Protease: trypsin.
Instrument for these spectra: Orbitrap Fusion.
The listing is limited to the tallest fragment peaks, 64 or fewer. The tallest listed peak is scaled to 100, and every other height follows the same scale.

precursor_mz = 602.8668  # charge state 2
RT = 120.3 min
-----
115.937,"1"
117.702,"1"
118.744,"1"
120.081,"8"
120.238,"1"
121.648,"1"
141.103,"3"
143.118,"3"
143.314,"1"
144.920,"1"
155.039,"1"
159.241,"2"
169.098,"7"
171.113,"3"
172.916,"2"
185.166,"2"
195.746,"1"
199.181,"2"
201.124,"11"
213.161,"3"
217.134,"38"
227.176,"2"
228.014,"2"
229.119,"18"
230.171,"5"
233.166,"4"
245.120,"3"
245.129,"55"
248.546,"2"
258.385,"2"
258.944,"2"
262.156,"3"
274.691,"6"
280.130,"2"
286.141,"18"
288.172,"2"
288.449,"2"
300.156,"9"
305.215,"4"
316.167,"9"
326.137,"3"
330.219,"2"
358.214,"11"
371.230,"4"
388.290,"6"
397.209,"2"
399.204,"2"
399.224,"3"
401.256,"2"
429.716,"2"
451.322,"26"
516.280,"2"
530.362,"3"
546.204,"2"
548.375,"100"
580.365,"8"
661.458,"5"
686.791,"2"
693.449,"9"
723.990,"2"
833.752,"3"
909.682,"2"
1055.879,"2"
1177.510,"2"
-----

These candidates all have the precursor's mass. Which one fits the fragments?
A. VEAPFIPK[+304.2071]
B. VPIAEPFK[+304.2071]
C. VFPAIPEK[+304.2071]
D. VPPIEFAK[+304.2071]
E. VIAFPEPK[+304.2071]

A, which is VEAPFIPK[+304.2071].

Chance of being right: 0.99
Fragment assignments: 451.322 = y1 | 548.375 = y2 | 661.458 = y3 | 229.119 = b2 | 300.156 = b3 | 397.209 = b4 | 530.362 = y2-18 | 201.124 = a2 | 141.103 = int(AP-28) | 169.098 = int(AP) | 217.134 = int(PF-28) | 245.129 = int(PF) | 316.167 = int(APF) | 358.214 = int(PFI) | 120.081 = immonium F | 305.215 = cleaved tag